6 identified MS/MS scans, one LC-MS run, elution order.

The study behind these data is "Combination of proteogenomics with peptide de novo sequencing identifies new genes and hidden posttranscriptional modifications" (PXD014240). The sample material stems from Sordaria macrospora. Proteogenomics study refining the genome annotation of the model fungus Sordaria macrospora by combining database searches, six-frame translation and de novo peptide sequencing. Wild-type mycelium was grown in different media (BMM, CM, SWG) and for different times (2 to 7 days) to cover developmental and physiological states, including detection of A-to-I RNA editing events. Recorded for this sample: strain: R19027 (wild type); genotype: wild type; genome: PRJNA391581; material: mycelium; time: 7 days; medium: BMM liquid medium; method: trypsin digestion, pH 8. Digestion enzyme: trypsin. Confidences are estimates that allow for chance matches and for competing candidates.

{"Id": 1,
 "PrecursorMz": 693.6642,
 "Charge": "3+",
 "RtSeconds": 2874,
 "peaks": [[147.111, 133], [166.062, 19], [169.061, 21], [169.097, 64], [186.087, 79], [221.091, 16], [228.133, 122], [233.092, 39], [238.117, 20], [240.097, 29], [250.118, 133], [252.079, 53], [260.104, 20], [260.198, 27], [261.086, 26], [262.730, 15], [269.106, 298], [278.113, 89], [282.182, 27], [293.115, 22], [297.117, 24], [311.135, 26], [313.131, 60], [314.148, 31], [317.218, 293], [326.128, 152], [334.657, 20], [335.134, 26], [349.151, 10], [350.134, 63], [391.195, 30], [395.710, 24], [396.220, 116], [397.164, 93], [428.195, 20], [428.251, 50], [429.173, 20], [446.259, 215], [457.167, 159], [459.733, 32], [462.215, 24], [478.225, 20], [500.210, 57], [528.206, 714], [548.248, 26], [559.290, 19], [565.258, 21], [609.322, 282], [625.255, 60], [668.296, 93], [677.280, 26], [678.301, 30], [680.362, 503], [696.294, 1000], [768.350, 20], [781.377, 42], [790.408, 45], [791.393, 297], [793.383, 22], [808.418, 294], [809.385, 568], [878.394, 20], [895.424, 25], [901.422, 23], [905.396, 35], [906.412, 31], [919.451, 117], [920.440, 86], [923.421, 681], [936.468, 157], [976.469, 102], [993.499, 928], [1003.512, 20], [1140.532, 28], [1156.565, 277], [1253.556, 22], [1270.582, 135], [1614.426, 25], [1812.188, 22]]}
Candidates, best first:
- MHGMAPALNYGQQAYEGLK (0.99)
Calculated monoisotopic mass: 2077.9714 Da
Mass error: -0.3 ppm
Source protein: Branched-chain amino acid aminotransferase (SMACR_01473, A0A8S8ZVB6)
Ion assignments: 147.111: y1 | 260.198: y2 | 317.218: y3 | 446.259: y4 | 609.322: y5 | 680.362: y6 | 808.418: y7 | 936.468: y8 | 993.499: y9 | 1156.565: y10 | 269.106: b2 | 326.128: b3 | 457.167: b4 | 528.206: b5 | 625.255: b6 | 313.131: b6 2+ | 696.294: b7 | 809.385: b8 | 923.421: b9 | 462.215: b9 2+ | 428.251: y4-H2O | 790.408: y7-H2O | 791.393: y7-NH3 | 395.710: y7-H2O 2+ | 919.451: y8-NH3 | 459.733: y8-H2O 2+ | 976.469: y9-NH3 | 1253.556: b12-H2O | 429.173: a4 | 500.210: a5 | 668.296: a7 | 895.424: a9 | 169.097: int(AP) | 186.087: int(GQ) | 221.091: int(YG) | 228.133: int(LN) | 250.118: int(NY-CO) | 260.104: int(GMA) | 278.113: int(NY) | 282.182: int(PAL) | 293.115: int(YE) | 314.148: int(GQQ) | 335.134: int(NYG) | 349.151: int(YGQ) | 350.134: int(YEG) | 391.195: int(LNY) | 396.220: int(PALN) | 397.164: int(HGMA) | 559.290: int(PALNY)

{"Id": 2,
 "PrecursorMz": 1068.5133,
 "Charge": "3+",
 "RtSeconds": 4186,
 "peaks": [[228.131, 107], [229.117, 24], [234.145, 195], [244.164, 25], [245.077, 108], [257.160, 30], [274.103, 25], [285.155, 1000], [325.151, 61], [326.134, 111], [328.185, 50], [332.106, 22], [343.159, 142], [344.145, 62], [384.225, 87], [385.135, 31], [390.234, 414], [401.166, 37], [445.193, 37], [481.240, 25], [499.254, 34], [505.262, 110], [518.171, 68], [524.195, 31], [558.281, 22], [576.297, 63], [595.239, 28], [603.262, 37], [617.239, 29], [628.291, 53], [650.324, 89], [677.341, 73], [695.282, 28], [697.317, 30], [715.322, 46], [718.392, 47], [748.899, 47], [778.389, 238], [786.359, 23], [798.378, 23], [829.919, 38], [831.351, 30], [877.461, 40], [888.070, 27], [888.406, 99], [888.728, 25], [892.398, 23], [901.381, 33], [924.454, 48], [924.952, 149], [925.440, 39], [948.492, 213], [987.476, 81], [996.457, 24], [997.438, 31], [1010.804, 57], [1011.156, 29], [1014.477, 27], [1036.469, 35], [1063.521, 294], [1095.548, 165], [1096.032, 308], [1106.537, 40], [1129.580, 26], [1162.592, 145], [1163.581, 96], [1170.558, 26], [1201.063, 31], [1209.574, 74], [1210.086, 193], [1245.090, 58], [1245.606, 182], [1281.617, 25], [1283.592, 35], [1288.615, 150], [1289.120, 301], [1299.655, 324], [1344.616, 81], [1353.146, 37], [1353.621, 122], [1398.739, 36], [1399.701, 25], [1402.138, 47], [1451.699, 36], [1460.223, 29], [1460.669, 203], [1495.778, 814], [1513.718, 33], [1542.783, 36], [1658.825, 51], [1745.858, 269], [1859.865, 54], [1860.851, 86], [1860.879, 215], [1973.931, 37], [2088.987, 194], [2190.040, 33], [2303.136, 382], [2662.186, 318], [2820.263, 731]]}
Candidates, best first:
- GVQVDESADITDLDSYPVHVDAVTTADGVSK (0.99)
Calculated monoisotopic mass: 3202.5154 Da
Mass error: +0.8 ppm
Source protein: Phenol 2-monooxygenase (SMACR_02070, A0A8S8ZXG6)
Ion assignments: 234.145: y2 | 390.234: y4 | 505.262: y5 | 576.297: y6 | 677.341: y7 | 778.389: y8 | 877.461: y9 | 948.492: y10 | 1063.521: y11 | 1162.592: y12 | 1299.655: y13 | 650.324: y13 2+ | 1398.739: y14 | 1495.778: y15 | 1658.825: y16 | 829.919: y16 2+ | 1745.858: y17 | 1860.879: y18 | 987.476: y19 2+ | 2088.987: y20 | 2190.040: y21 | 1095.548: y21 2+ | 2303.136: y22 | 1209.574: y23 2+ | 1245.090: y24 2+ | 1288.615: y25 2+ | 1353.146: y26 2+ | 2820.263: y27 | 285.155: b3 | 384.225: b4 | 499.254: b5 | 628.291: b6 | 715.322: b7 | 786.359: b8 | 901.381: b9 | 1014.477: b10 | 558.281: y6-H2O | 1281.617: y13-H2O | 1036.469: y20-NH3 2+ | 1201.063: y23-NH3 2+ | 1344.616: y26-NH3 2+ | 1402.138: y27-NH3 2+ | 1451.699: y28-NH3 2+ | 481.240: b5-H2O | 697.317: b7-H2O | 996.457: b10-H2O | 997.438: b10-NH3 | 257.160: a3 | 228.131: int(VQ) | 229.117: int(DI) | 245.077: int(DE) | 274.103: int(SAD) | 326.134: int(VDE-H2O) | 332.106: int(DES) | 343.159: int(QVD) | 344.145: int(VDE) | 445.193: int(DITD) | 1210.086: y23 2+ isotope | 1289.120: y25 2+ isotope

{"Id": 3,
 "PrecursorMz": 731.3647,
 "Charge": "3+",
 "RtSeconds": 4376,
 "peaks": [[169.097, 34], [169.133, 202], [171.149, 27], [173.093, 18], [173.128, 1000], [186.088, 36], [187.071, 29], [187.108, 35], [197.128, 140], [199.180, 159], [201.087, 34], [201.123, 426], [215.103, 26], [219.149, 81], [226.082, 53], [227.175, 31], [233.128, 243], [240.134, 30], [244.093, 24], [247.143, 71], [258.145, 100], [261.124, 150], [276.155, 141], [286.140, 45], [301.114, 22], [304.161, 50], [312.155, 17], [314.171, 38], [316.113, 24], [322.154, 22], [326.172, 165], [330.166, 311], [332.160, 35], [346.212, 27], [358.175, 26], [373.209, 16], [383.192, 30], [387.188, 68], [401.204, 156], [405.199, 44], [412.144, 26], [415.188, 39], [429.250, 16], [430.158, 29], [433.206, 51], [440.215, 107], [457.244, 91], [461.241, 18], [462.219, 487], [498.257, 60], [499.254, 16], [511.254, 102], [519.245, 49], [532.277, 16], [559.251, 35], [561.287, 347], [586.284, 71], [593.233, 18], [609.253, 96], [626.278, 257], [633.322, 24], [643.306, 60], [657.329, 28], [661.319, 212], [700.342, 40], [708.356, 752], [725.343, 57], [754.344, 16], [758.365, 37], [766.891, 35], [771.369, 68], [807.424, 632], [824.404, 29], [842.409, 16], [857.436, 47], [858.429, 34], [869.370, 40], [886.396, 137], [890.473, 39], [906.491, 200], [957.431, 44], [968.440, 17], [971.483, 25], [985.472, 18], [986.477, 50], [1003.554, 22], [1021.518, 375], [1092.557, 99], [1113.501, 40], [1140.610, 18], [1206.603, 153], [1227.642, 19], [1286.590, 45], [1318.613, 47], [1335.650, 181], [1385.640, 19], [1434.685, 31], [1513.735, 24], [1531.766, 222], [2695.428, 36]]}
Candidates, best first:
- SIEAPYPVENADVVFVGEEK (0.99)
Calculated monoisotopic mass: 2191.0685 Da
Mass error: +1.7 ppm
Source protein: assimilatory sulfite reductase (NADPH) (SMACR_00661, A0A8S8ZWQ2)
Ion assignments: 276.155: y2 | 405.199: y3 | 462.219: y4 | 561.287: y5 | 708.356: y6 | 807.424: y7 | 906.491: y8 | 1021.518: y9 | 1092.557: y10 | 1206.603: y11 | 1335.650: y12 | 1531.766: y14 | 201.123: b2 | 330.166: b3 | 401.204: b4 | 498.257: b5 | 661.319: b6 | 758.365: b7 | 857.436: b8 | 986.477: b9 | 1286.590: b12 | 1385.640: b13 | 258.145: y2-H2O | 387.188: y3-H2O | 1318.613: y12-NH3 | 1513.735: y14-H2O | 312.155: b3-H2O | 383.192: b4-H2O | 643.306: b6-H2O | 173.128: a2 | 373.209: a4 | 633.322: a6 | 169.097: int(AP) | 169.133: int(PV-CO) | 173.093: int(EA-CO) | 186.088: int(NA) | 187.071: int(AD) | 187.108: int(DV-CO) | 197.128: int(PV) | 201.087: int(EA) | 215.103: int(DV) | 219.149: int(VF-CO) | 226.082: int(EN-H2O) | 233.128: int(PY-CO) | 244.093: int(EN) | 247.143: int(VF) | 261.124: int(PY) | 286.140: int(ADV) | 301.114: int(NAD) | 314.171: int(IEA) | 316.113: int(GEE) | 326.172: int(PVE) | 332.160: int(APY) | 346.212: int(VVF) | 358.175: int(PYP) | 430.158: int(ENAD) | 433.206: int(FVGE) | 440.215: int(PVEN) | 457.244: int(PYPV) | 461.241: int(DVVF) | 511.254: int(PVENA) | 586.284: int(PYPVE) | 626.278: int(PVENAD)

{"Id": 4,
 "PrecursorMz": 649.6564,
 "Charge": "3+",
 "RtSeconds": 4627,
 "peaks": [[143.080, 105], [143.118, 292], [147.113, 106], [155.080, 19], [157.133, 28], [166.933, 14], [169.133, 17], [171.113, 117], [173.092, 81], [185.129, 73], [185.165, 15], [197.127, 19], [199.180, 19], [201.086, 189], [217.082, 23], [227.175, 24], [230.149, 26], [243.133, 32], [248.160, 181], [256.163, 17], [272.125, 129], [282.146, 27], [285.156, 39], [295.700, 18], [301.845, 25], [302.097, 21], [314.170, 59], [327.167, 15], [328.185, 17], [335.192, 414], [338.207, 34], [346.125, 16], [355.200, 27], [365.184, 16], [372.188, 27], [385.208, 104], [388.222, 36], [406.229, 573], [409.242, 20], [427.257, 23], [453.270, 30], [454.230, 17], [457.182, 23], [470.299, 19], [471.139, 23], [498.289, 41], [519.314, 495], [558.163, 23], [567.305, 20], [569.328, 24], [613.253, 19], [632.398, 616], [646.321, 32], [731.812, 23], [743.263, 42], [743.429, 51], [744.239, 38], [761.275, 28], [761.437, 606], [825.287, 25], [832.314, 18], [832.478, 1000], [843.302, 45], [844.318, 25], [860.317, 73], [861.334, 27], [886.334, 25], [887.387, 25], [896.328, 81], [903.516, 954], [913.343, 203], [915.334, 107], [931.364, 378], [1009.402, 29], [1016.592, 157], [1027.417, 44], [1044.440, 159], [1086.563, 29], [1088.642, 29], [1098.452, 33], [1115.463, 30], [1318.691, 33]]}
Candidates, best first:
- GLNSEEDDALAAELLASTK (0.99)
Calculated monoisotopic mass: 1945.9480 Da
Mass error: -0.3 ppm
Source protein: Anthranilate synthase (SMACR_08688, A0A8S8ZG58)
Ion assignments: 147.113: y1 | 248.160: y2 | 335.192: y3 | 406.229: y4 | 519.314: y5 | 632.398: y6 | 761.437: y7 | 832.478: y8 | 903.516: y9 | 1016.592: y10 | 171.113: b2 | 285.156: b3 | 372.188: b4 | 931.364: b9 | 1044.440: b10 | 230.149: y2-H2O | 388.222: y4-H2O | 743.429: y7-H2O | 843.302: b8-NH3 | 1027.417: b10-NH3 | 1098.452: b11-NH3 | 143.118: a2 | 143.080: int(AA) | 157.133: int(AL-CO) | 173.092: int(AE-CO) | 185.129: int(AL) | 199.180: int(LL-CO) | 201.086: int(AE) | 217.082: int(SE) | 227.175: int(LL) | 243.133: int(EL) | 272.125: int(AAE) | 302.097: int(DDA) | 314.170: int(AEL) | 346.125: int(SEE) | 385.208: int(LAAE) | 427.257: int(AELL)

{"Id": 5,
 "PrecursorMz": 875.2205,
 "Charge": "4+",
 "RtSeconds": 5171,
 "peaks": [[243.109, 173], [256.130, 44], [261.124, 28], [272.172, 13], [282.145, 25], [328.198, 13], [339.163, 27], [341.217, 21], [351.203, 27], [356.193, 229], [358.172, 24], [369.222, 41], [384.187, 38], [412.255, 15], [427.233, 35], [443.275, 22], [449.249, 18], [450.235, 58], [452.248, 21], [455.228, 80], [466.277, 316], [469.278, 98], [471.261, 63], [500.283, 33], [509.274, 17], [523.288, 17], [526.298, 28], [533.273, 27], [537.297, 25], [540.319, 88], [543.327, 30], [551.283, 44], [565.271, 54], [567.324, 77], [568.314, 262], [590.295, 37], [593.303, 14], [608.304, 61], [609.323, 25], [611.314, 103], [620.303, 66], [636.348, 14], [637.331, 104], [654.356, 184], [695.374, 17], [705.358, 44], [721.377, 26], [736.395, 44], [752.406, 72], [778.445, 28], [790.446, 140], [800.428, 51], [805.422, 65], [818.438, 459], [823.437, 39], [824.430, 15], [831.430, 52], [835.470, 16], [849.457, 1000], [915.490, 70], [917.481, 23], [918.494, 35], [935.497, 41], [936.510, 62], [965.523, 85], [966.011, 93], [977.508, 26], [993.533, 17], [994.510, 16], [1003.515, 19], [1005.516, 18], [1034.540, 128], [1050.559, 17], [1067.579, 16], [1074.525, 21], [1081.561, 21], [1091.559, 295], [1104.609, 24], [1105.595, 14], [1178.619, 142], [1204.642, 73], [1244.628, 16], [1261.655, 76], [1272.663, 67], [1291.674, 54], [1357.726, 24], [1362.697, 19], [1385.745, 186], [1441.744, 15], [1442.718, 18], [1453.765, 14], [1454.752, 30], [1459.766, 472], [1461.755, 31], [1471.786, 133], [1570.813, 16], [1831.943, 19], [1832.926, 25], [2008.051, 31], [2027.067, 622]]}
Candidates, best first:
- NQLLGQPPSPATGPLPPPYIPASLGGQPGQTPPPR (0.99)
Calculated monoisotopic mass: 3496.8467 Da
Mass error: +1.8 ppm
Source protein: Glycosyltransferase family 28 N-terminal domain-containing protein (SMACR_05173, A0A8S8ZVY4)
Ion assignments: 272.172: y2 | 369.222: y3 | 466.277: y4 | 567.324: y5 | 752.406: y7 | 849.457: y8 | 977.508: y9 | 1034.540: y10 | 1091.559: y11 | 1291.674: y13 | 1362.697: y14 | 1459.766: y15 | 2027.067: y20 | 243.109: b2 | 356.193: b3 | 469.278: b4 | 526.298: b5 | 654.356: b6 | 935.497: b9 | 1204.642: b12 | 1261.655: b13 | 1471.786: b15 | 449.249: y4-NH3 | 1074.525: y11-NH3 | 1441.744: y15-H2O | 721.377: y15-H2O 2+ | 1005.516: y20-NH3 2+ | 339.163: b3-NH3 | 452.248: b4-NH3 | 509.274: b5-NH3 | 636.348: b6-H2O | 637.331: b6-NH3 | 831.430: b8-NH3 | 917.481: b9-H2O | 1244.628: b13-NH3 | 1453.765: b15-H2O | 1454.752: b15-NH3 | 328.198: a3 | 256.130: int(SPA) | 261.124: int(PY) | 282.145: int(PPS) | 384.187: int(PGQT) | 412.255: int(QLLG) | 450.235: int(PPSPA) | 455.228: int(PPPY) | 471.261: int(PPYI) | 551.283: int(PPSPAT) | 568.314: int(PPPYI)

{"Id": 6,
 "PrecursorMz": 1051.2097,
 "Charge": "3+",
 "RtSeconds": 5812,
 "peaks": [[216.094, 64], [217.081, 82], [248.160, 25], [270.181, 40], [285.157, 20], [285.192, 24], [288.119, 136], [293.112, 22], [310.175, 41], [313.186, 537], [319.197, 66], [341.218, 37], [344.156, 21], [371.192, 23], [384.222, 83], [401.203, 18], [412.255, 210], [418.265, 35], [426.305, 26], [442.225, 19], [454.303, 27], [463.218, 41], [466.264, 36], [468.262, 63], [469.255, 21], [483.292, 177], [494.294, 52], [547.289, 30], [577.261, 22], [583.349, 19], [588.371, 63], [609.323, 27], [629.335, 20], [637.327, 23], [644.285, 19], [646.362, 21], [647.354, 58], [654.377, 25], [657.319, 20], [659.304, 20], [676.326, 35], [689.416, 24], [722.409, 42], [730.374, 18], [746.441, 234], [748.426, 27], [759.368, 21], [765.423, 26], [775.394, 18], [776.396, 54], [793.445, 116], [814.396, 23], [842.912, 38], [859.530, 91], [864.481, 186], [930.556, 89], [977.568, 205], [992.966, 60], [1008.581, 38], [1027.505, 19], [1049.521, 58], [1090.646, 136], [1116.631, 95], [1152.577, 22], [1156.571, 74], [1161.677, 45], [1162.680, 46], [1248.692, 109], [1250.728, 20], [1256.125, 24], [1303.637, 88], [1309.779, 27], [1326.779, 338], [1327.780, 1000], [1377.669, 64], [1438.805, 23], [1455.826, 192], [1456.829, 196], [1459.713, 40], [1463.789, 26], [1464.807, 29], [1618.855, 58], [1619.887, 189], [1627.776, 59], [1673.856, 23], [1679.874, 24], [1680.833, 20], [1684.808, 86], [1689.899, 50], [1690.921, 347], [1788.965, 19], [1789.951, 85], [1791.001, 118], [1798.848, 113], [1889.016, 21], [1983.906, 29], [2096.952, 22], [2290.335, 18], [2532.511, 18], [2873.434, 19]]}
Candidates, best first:
- VLAGIEASSSSQSQQSQSQSAIIAALDALYK (0.90)
Calculated monoisotopic mass: 3150.6045 Da
Mass error: +0.9 ppm
Source protein: Glutathione S-transferase kappa (SMACR_02362, A0A8S8ZX86)
Ion assignments: 310.175: y2 | 494.294: y4 | 609.323: y5 | 722.409: y6 | 793.445: y7 | 864.481: y8 | 977.568: y9 | 1090.646: y10 | 1161.677: y11 | 1463.789: y14 | 341.218: b4 | 454.303: b5 | 583.349: b6 | 654.377: b7 | 1788.965: y17-H2O | 1789.951: y17-NH3 | 426.305: a5 | 1162.680: y11 isotope
Probable co-eluting peptide: NVVVAYEPIWAIGTGLVATK [z=2] - 248.160: y2 | 313.186: b3 | 319.197: y3 | 412.255: b4 | 418.265: y4 | 483.292: b5 | 588.371: y6 | 689.416: y7 | 746.441: y8 | 775.394: b7 | 930.556: y10 | 1116.631: y11 | 1326.779: y13 | 1455.826: y14